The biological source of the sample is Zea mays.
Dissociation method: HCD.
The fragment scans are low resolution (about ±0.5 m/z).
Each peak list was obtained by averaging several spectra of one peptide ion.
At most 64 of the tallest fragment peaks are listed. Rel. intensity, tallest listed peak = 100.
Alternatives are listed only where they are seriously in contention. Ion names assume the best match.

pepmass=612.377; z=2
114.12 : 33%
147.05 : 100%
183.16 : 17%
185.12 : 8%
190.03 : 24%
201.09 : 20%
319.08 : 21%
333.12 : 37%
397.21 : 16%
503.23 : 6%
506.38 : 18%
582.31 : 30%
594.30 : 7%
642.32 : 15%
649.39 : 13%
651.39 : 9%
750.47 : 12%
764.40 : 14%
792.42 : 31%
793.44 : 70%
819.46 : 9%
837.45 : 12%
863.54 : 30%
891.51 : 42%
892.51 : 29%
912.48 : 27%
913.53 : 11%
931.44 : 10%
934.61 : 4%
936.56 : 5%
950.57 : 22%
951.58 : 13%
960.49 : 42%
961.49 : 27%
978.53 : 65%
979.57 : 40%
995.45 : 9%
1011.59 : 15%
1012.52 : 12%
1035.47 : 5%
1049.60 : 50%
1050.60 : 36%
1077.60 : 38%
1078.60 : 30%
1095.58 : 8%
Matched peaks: 147.05 is y1 +K; 333.12 is y3 +SV; 642.32 is y6 +PLV; 912.48 is y8 +NR; 1011.59 is y9 +V; 506.38 is y9^2; 582.31 is b5; 792.42 is b7 +PL; 891.51 is b8 +V; 978.53 is b9 +S; 1077.60 is b10 +V; 960.49 is b9-H2O; 114.12 is a1; 185.12 is a2; 651.39 is a6; 764.40 is a7; 863.54 is a8; 950.57 is a9; 892.51 is b8 isotope; 913.53 is y8 isotope; 979.57 is b9 isotope; 1012.52 is y9 isotope; 1078.60 is b10 isotope
Proposed sequence: (ac)-VAVNRPLVSVK (prob. 99%)
Modifications: acetylation on the N-terminus
Calculated mass: 1222.7398 Da
Bonds covered: 7 of 10
Order not shown by the fragments: V1-A2, N4-R5, P6-L7